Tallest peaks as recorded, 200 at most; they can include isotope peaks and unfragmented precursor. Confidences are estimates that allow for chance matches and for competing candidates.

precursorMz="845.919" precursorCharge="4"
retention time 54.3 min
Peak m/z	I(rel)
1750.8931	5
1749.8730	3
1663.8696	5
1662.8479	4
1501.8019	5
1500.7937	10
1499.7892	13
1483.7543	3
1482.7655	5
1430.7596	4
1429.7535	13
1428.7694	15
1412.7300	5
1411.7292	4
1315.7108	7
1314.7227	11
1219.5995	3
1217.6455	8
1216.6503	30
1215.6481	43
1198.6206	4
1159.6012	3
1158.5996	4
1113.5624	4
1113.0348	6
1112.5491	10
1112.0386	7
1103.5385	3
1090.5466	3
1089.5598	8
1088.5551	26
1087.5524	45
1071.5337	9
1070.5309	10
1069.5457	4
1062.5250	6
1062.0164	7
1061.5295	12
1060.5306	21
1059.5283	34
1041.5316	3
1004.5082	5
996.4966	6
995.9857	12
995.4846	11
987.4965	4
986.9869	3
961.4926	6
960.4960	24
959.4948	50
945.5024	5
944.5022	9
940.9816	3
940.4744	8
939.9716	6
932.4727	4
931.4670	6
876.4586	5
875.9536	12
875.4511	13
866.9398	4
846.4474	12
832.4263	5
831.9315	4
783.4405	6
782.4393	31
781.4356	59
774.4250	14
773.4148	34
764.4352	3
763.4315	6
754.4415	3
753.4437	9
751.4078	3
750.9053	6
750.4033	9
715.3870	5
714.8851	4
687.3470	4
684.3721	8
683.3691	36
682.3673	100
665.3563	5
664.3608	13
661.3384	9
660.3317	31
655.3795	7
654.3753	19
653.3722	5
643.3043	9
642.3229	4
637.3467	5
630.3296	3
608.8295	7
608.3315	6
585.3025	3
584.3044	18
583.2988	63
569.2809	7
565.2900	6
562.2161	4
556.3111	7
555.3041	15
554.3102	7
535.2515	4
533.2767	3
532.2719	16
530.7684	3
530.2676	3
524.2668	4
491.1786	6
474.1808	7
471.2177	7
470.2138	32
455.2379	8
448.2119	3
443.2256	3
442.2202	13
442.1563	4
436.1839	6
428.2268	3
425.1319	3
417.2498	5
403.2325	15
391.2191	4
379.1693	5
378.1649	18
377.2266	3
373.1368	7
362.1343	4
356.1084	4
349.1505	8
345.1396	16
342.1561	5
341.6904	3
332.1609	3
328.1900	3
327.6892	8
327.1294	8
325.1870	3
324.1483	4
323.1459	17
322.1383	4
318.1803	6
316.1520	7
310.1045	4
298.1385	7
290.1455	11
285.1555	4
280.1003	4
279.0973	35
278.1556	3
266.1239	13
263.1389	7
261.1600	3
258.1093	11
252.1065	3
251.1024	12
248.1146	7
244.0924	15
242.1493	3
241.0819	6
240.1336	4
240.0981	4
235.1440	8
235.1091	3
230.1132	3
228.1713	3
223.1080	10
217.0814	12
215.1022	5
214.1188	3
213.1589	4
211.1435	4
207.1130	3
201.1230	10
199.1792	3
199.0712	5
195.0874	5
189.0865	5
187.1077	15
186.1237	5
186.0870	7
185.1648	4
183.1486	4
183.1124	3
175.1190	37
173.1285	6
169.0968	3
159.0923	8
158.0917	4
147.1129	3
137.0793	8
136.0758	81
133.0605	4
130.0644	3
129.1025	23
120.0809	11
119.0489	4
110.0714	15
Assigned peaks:
y1 +R 175.1190
y2 +D 290.1455
y3 +I 403.2325
y4 +E 532.2719
y5 +Q 660.3317
y6 +L 773.4148
y7 +W 959.4948
y8 +Q 1087.5524
y9 +K 1215.6481
y9²⁺ 608.3315
y10 +V 1314.7227
y11 +N 1428.7694
y11²⁺ 714.8851
y12 +A 1499.7892
y12²⁺ 750.4033
y13 +Y 1662.8479
y13²⁺ 831.9315
y14²⁺ +S 875.4511
y15²⁺ +E 939.9716
y18²⁺ +TDQ 1112.0386
b3 +GAH 266.1239
b4 +G 323.1459
b5 +F 470.2138
b6 +L 583.2988
b7 +V 682.3673
b7²⁺ 341.6904
b8 +V 781.4356
b8²⁺ 391.2191
b9 +Y 944.5022
b10 +D 1059.5283
b10²⁺ 530.2676
b11 +V 1158.5996
b12²⁺ +T 630.3296
y1-NH3 158.0917
y5-H2O 642.3229
y5-NH3 643.3043
y8-H2O 1069.5457
y8-NH3 1070.5309
y9-NH3 1198.6206
y11-NH3 1411.7292
y12-NH3 1482.7655
y14-NH3²⁺ 866.9398
y15-NH3²⁺ 931.4670
y16-NH3²⁺ 995.4846
b3-H2O 248.1146
b6-H2O 565.2900
b7-H2O 664.3608
b8-H2O 763.4315
a5 442.2202
a6 555.3041
a7 654.3753
a8 753.4437
int. VT-CO 173.1285
int. VT-H2O 183.1124
int. LV-CO 185.1648
int. AN 186.0870
int. NV-CO 186.1237
int. DV-CO 187.1077
int. TD-CO 189.0865
int. HG 195.0874
int. TD-H2O 199.0712
int. VT 201.1230
int. YA-CO 207.1130
int. LV 213.1589
int. NV 214.1188
int. DV 215.1022
int. TD 217.0814
int. SY-CO 223.1080
int. VK 228.1713
int. QE-CO 230.1132
int. YA 235.1091
int. VY-CO 235.1440
int. QE-H2O 240.0981
int. LQ 242.1493
int. DQ 244.0924
int. SY 251.1024
int. QE 258.1093
int. FL 261.1600
int. VY 263.1389
int. YD 279.0973
int. ANV 285.1555
int. DVT-H2O 298.1385
int. DVT 316.1520
int. GFL 318.1803
int. SYA 322.1383
int. TDQ-H2O 327.1294
int. HGF 342.1561
int. TDQ 345.1396
int. YAN 349.1505
int. DQE 373.1368
int. VYD 378.1649
int. GFLV 417.2498
int. QWL 428.2268
int. SYAN 436.1839
int. HGFL 455.2379
int. TDQE 474.1808
immonium H 110.0714
immonium F 120.0809
immonium Y 136.0758
immonium W 159.0923
immonium Y 13C 137.0793
int. SY 13C 252.1065
int. YD 13C 280.1003
b4 13C 324.1483
int. VYD 13C 379.1693
a5 13C 443.2256
b5 13C 471.2177
b10²⁺ 13C 530.7684
y4 13C 533.2767
a6 13C 556.3111
b6 13C 584.3044
b6 13C2 585.3025
y9²⁺ 13C 608.8295
a7 13C 655.3795
y5 13C 661.3384
b7 13C 683.3691
b7 13C2 684.3721
y11²⁺ 13C 715.3870
y12²⁺ 13C 750.9053
y12²⁺ 13C2 751.4078
a8 13C 754.4415
b8-H2O 13C 764.4352
y6 13C 774.4250
b8 13C 782.4393
b8 13C2 783.4405
y13²⁺ 13C 832.4263
y14²⁺ 13C 875.9536
y14²⁺ 13C2 876.4586
y15²⁺ 13C 940.4744
y15²⁺ 13C2 940.9816
b9 13C 945.5024
y7 13C 960.4960
y7 13C2 961.4926
y16-NH3²⁺ 13C 995.9857
b10 13C 1060.5306
b10 13C2 1061.5295
b10 13C3 1062.5250
y8-NH3 13C 1071.5337
y8 13C 1088.5551
y8 13C2 1089.5598
y18²⁺ 13C 1112.5491
b11 13C 1159.6012
y9 13C 1216.6503
y9 13C2 1217.6455
y11-NH3 13C 1412.7300
y12 13C 1500.7937
y12 13C2 1501.8019
Hits: {"GAHGFLVVYDVTDQESYANVKQWLQEIDR": "99%"}
PTMs: none
Molecular formula: C152H226N40O48
Calculated monoisotopic mass: 3379.6473 Da
Explained intensity: 87%
Bond coverage: 25 of 28
Measured neutral mass: 3379.647 Da

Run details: Sample conditions: run type: standard. Frag. method: HCD. Origin: chemical peptide synthesis.